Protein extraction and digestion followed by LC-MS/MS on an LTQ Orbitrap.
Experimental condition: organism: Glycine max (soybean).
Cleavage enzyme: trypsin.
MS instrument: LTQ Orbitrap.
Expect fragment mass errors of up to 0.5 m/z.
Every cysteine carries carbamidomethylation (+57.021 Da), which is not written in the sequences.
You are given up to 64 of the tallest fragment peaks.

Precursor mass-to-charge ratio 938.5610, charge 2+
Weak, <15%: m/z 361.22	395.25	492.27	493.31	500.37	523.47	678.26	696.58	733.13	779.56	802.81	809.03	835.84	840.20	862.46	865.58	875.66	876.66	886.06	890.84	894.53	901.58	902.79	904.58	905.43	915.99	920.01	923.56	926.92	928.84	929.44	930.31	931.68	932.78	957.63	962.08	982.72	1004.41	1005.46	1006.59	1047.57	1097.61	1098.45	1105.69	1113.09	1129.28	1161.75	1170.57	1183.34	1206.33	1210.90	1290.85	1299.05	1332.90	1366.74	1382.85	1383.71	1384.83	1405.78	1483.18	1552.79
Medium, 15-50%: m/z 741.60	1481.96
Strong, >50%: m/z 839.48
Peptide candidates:
1) VVPVPSSIDPAVAASIILK 90%
Chemical formula: C87H150N20O25
Calculated monoisotopic mass: 1875.1081 Da
Cleavages seen: 5 of 18
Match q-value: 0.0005
Precursor neutral mass: 1875.107 Da
Order taken from the database: P3-V4, P5-I8, P10-V12, A13-K19
Peak identities: {"b4+": 395.25, "y15++": 741.60, "b8+": 779.56, "y17++": 839.48, "b9+": 894.53, "y10+": 982.72, "y11+": 1097.61, "y11+ iso1": 1098.45, "b12+": 1161.75, "y15+": 1481.96}